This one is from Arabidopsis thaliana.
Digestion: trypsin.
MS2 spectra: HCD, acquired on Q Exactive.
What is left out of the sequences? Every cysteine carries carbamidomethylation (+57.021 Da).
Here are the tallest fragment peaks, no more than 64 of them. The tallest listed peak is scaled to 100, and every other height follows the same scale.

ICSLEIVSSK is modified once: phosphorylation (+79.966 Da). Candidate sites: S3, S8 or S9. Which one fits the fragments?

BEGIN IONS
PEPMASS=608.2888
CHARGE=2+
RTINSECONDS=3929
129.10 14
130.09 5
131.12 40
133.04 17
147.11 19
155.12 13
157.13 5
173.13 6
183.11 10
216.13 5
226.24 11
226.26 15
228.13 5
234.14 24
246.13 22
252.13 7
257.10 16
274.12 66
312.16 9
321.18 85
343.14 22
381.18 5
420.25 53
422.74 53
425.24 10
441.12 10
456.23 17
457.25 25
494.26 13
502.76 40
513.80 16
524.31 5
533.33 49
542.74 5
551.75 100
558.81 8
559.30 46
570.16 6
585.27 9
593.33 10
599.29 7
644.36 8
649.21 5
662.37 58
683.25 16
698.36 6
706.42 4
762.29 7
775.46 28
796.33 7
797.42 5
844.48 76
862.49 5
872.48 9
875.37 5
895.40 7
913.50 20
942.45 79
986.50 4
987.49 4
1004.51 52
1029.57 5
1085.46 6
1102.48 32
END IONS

Evidence: y3 at 321.18, y4 at 420.25 and y6 at 662.37. Fits S3. Does not fit S8. y3 at 321.18, y4 at 420.25 and y6 at 662.37: consistent with S3, not with S9. The modification is on S3: ICS[Phospho]LEIVSSK.

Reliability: 0.99
Peak identities: 147.11 y1 +K; 234.14 y2 +S; 321.18 y3 +S; 420.25 y4 +V; 533.33 y5 +I; 662.37 y6 +E; 775.46 y7 +L; 942.45 y8 +S[Phospho]; 1102.48 y9 +C; 551.75 y9^2; 274.12 b2 +IC; 441.12 b3 +S[Phospho]; 683.25 b5 +LE; 796.33 b6 +I; 895.40 b7 +V; 129.10 y1-H2O; 130.09 y1-NH3; 216.13 y2-H2O; 644.36 y6-H2O; 844.48 y8-H3PO4; 422.74 y8-H3PO4^2; 1004.51 y9-H3PO4; 1085.46 y9-NH3; 502.76 y9-H3PO4^2; 542.74 y9-H2O^2; 343.14 b3-H3PO4; 456.23 b4-H3PO4; 585.27 b5-H3PO4; 698.36 b6-H3PO4; 797.42 b7-H3PO4; 246.13 a2; 559.30 p-H3PO4^2; 599.29 p-H2O^2; 570.16 int. CS[Phospho]LE; 133.04 C(cam) immonium